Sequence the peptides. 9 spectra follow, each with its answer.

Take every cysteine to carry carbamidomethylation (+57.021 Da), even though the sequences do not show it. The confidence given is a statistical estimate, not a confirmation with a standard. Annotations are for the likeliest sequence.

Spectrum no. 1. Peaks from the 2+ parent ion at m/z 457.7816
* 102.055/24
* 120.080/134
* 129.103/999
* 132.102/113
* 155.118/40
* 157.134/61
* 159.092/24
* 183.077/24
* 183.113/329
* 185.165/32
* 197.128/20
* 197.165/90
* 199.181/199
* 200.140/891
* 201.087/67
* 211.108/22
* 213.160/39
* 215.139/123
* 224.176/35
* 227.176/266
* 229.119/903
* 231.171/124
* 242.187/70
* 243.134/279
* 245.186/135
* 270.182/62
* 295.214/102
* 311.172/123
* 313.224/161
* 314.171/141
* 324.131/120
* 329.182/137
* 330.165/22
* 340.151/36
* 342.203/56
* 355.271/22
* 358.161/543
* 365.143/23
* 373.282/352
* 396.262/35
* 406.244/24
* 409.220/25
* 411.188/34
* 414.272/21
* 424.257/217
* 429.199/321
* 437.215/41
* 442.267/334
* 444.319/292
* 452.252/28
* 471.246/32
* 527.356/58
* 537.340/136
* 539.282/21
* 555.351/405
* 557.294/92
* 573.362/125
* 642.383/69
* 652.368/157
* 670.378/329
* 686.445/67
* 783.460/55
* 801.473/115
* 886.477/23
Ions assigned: 132.102: y1, 245.186: y2, 373.282: y3, 444.319: y4, 573.362: y5, 686.445: y6, 801.473: y7, 229.119: b2, 342.203: b3, 471.246: b4, 670.378: b6, 783.460: b7, 227.176: y2-H2O, 355.271: y3-H2O, 555.351: y5-H2O, 211.108: b2-H2O, 652.368: b6-H2O, 642.383: a6, 311.172: internal EAK-H2O, 313.224: internal AKL, 314.171: internal LEA, 329.182: internal EAK, 340.151: internal DLE-H2O, 358.161: internal DLE, 429.199: internal DLEA, 442.267: internal LEAK, 102.055: immonium E
Candidate: IDLEAKLL - confident, 99%
Organism: Caenorhabditis elegans
Neutral mass: 913.549 Da

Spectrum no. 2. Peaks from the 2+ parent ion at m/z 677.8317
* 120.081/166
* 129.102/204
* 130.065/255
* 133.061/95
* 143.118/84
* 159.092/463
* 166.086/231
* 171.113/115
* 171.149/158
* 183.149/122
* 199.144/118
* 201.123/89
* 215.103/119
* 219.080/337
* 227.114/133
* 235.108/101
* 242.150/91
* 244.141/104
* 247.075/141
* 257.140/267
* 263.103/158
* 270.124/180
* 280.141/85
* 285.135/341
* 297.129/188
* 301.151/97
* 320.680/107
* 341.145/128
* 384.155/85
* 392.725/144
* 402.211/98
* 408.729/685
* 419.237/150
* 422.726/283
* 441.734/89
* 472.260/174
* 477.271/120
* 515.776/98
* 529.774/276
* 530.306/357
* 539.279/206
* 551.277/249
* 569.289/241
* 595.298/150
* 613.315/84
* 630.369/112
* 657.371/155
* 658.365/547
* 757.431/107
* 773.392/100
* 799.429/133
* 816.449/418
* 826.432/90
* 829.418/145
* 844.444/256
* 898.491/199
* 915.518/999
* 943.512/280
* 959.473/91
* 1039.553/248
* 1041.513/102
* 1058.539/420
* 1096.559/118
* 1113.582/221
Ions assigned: 166.086: y1, 297.129: y2, 244.141: b2, 402.211: b4, 530.306: b5, 658.365: b6, 844.444: b7, 422.726: b7++, 943.512: b8, 472.260: b8++, 1058.539: b9, 529.774: b9++, 595.298: b10++, 227.114: b2-NH3, 257.140: b5-NH3++, 320.680: b6-H2O++, 826.432: b7-H2O, 1041.513: b9-NH3, 630.369: a6, 816.449: a7, 915.518: a8, 120.081: immonium F, 159.092: immonium W
Candidate: SRTGKQWVDMF - confident, 99%
Organism: Caenorhabditis elegans
Neutral mass: 1353.649 Da

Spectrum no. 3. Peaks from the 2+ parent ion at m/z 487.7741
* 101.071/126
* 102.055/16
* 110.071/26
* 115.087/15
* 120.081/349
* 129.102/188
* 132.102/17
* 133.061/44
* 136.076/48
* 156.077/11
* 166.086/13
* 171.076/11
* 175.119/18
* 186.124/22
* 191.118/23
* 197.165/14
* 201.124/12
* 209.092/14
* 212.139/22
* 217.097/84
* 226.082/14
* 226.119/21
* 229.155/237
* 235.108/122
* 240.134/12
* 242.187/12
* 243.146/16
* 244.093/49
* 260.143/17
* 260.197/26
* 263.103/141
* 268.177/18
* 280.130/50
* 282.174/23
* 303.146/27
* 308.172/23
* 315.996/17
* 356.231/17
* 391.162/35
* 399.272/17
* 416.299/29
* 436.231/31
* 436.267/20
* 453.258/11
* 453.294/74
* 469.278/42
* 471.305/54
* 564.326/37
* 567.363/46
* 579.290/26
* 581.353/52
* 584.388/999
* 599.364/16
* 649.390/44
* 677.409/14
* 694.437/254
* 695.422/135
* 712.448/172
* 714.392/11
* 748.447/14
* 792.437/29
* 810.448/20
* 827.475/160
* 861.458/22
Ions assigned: 132.102: y1, 260.197: y2, 416.299: y3, 584.388: y5, 712.448: y6, 827.475: y7, 263.103: b2, 391.162: b3, 242.187: y2-H2O, 399.272: y3-NH3, 567.363: y5-NH3, 695.422: y6-NH3, 810.448: y7-NH3, 235.108: a2, 226.119: internal QP, 244.093: internal DQ, 453.258: internal QPAR, 453.294: internal PARK, 101.071: immonium Q, 120.081: immonium F
Candidate: FDQPARKL - confident, 99%
Organism: Caenorhabditis elegans
Neutral mass: 973.534 Da

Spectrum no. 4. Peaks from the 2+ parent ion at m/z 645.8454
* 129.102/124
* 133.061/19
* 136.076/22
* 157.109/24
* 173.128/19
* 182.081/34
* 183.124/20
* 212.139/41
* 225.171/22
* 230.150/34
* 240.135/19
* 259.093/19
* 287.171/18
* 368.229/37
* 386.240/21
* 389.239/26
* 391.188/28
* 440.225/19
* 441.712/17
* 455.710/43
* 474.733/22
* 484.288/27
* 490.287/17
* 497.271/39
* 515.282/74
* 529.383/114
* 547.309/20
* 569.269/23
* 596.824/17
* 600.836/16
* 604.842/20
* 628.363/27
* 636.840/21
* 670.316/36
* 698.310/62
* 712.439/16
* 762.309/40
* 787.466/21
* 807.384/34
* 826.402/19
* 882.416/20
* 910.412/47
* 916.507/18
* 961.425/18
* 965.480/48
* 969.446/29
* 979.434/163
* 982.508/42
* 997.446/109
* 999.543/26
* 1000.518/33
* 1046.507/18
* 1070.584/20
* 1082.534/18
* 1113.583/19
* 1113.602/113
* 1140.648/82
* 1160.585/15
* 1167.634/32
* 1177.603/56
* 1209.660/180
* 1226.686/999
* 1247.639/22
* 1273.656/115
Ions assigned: 529.383: y4, 787.466: y6, 916.507: y7, 762.309: b6, 1046.507: b8, 999.543: y8-CH4SO, 1070.584: y9-CH4SO, 440.225: b4-CH4SO, 569.269: b5-CH4SO, 698.310: b6-CH4SO, 826.402: b7-CH4SO, 982.508: b8-CH4SO, 636.840: p-H2O++
Candidate: RAM[Oxidation]EEEKRIL - probable, 90%
Organism: Caenorhabditis elegans
Neutral mass: 1289.676 Da

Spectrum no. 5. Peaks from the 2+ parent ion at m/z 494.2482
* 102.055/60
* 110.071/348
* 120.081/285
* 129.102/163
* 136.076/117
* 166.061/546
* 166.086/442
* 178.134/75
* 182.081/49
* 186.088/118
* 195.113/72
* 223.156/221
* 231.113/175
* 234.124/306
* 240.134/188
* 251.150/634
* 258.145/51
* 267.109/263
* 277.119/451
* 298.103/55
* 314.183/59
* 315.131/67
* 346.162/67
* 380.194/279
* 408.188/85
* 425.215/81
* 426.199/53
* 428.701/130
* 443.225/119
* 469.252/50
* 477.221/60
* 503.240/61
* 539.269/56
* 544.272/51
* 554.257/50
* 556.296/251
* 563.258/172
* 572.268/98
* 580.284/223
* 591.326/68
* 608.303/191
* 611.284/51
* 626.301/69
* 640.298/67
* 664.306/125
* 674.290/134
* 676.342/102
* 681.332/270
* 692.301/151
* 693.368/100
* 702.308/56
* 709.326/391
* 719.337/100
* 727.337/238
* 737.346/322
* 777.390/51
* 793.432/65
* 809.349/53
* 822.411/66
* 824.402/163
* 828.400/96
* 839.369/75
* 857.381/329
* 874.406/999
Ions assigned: 166.086: y1, 608.303: y5, 737.346: y6, 874.406: y7, 251.150: b2, 380.194: b3, 693.368: b6, 822.411: b7, 277.119: y2-H2O, 719.337: y6-H2O, 857.381: y7-NH3, 428.701: y7-H2O++, 676.342: b6-NH3, 223.156: a2, 186.088: internal GQ, 240.134: internal EK-H2O, 258.145: internal EK, 267.109: internal HE, 314.183: internal KGQ, 315.131: internal GQE, 443.225: internal EKGQ, 102.055: immonium E, 110.071: immonium H, 120.081: immonium F
Candidate: IHEKGQEF - confident, 99%
Organism: Caenorhabditis elegans
Neutral mass: 986.482 Da

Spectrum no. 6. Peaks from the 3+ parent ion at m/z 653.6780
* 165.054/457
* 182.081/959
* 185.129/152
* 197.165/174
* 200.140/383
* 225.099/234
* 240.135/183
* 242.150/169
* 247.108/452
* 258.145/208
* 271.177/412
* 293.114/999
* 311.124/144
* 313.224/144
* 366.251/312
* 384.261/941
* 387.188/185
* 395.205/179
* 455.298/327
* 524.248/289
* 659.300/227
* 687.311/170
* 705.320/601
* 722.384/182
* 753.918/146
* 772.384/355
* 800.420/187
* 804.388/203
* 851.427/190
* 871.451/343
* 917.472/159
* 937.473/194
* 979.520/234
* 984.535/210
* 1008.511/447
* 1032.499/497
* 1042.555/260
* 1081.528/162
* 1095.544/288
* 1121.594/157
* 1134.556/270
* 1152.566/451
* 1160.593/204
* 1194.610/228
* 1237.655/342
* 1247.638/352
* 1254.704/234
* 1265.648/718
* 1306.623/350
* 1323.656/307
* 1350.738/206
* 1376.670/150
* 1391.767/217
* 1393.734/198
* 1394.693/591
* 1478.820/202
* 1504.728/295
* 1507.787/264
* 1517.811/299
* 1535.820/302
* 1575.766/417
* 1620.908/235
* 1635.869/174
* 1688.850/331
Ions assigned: 182.081: y1, 311.124: y2, 705.320: y6, 804.388: y7, 917.472: y8, 1032.499: y9, 1160.593: y10, 1376.670: y12, 1504.728: y14, 1575.766: y15, 1688.850: y16, 271.177: b3, 384.261: b4, 455.298: b5, 1042.555: b11, 1254.704: b13, 1391.767: b14, 1535.820: b16, 293.114: y2-H2O, 687.311: y6-H2O, 366.251: b4-H2O, 1517.811: b16-H2O, 185.129: internal IA, 200.140: internal AK, 225.099: internal HS, 240.135: internal EK-H2O, 242.150: internal IAG, 258.145: internal EK, 313.224: internal AKI, 387.188: internal SGLE, 395.205: internal HSGL
Candidate: AAKIAGASEKDIVHSGLEY - confident, 99%
Organism: Caenorhabditis elegans
Neutral mass: 1958.012 Da

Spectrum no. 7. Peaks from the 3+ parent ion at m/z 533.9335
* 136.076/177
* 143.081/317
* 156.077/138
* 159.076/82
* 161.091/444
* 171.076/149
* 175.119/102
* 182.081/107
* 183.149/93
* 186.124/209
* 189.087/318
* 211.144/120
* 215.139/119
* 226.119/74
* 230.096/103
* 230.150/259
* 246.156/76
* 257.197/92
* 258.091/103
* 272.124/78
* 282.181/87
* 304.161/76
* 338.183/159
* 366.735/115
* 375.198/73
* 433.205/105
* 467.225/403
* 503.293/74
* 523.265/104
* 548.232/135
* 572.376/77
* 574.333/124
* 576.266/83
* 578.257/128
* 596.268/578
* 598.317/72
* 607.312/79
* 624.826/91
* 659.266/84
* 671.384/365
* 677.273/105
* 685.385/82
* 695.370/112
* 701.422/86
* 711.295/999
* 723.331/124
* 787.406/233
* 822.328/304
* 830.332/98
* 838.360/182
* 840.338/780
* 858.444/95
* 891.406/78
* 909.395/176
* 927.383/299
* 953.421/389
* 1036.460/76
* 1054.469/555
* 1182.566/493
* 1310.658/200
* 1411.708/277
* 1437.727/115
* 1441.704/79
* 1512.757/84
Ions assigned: 182.081: y1, 338.183: y2, 467.225: y3, 596.268: y4, 711.295: y5, 840.338: y6, 953.421: y7, 1054.469: y8, 1182.566: y9, 1310.658: y10, 1411.708: y11, 1512.757: y12, 189.087: b2, 578.257: y4-H2O, 822.328: y6-H2O, 1036.460: y8-H2O, 171.076: b2-H2O, 272.124: b3-H2O, 161.091: a2, 215.139: internal TL, 230.150: internal TK, 257.197: internal KK, 136.076: immonium Y
Candidate: STTKKTLEDEERY - confident, 99%
Organism: Caenorhabditis elegans
Neutral mass: 1598.779 Da

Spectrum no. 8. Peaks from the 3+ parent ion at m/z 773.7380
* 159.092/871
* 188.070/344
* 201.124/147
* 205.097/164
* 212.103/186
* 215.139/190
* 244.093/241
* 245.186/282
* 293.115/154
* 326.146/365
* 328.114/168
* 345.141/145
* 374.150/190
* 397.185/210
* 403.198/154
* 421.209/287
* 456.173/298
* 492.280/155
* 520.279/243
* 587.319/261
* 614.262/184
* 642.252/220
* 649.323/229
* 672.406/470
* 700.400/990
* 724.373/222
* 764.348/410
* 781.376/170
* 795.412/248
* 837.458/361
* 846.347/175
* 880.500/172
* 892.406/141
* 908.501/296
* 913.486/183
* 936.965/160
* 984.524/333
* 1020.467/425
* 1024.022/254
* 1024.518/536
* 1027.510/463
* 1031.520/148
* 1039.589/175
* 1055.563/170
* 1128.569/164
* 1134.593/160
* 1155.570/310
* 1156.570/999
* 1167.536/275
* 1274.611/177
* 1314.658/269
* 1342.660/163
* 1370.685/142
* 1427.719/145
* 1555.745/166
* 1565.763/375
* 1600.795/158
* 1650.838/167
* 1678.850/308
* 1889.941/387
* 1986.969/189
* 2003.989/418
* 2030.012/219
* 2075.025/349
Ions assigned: 245.186: y2, 1039.589: y9, 421.209: b3, 520.279: b4, 649.323: b5, 764.348: b6, 892.406: b7, 1020.467: b8, 1167.536: b9, 1565.763: b12, 1678.850: b13, 1889.941: b15, 2003.989: b16, 2075.025: b17, 403.198: b3-H2O, 936.965: b15-NH3++, 1986.969: b16-NH3, 492.280: a4, 326.146: internal PNN, 397.185: internal PNNA
Candidate: KYEVEDQQFIERLPNNAIL - confident, 99%
Organism: Caenorhabditis elegans
Neutral mass: 2318.192 Da

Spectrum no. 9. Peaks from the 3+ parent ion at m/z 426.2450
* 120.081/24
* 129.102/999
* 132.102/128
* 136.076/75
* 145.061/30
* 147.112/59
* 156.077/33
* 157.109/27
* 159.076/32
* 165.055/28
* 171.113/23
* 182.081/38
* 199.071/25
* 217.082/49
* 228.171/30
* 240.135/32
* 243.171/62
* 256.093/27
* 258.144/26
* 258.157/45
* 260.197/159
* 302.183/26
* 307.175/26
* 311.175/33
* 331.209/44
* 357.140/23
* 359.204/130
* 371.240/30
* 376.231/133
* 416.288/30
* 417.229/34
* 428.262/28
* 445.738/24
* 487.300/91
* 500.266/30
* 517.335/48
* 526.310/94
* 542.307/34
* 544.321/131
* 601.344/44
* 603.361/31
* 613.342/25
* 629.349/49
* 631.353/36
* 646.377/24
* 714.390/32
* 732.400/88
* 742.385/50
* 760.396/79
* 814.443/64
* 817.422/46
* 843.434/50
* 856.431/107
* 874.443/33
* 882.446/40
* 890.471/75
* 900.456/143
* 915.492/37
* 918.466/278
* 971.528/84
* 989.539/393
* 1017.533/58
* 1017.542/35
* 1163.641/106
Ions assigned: 132.102: y1, 260.197: y2, 416.288: y4, 517.335: y5, 646.377: y6, 258.157: b2, 359.204: b3, 487.300: b4, 544.321: b5, 631.353: b6, 760.396: b7, 918.466: b9, 1017.533: b10, 243.171: y2-NH3, 629.349: y6-NH3, 526.310: b5-H2O, 613.342: b6-H2O, 307.175: b6-H2O++, 742.385: b7-H2O, 843.434: b8-H2O, 900.456: b9-H2O, 500.266: b10-H2O++, 331.209: a3, 603.361: a6, 732.400: a7, 890.471: a9, 989.539: a10, 240.135: internal TGV-H2O, 258.144: internal TGV
Candidate: RTTKGSETGVKL - confident, 99%
Organism: Caenorhabditis elegans
Neutral mass: 1275.713 Da

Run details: Origin (species): Caenorhabditis elegans. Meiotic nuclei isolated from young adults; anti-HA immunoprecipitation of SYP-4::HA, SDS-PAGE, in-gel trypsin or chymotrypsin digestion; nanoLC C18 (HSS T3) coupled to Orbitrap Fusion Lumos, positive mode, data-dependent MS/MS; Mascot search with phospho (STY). Digestion protease: chymotrypsin.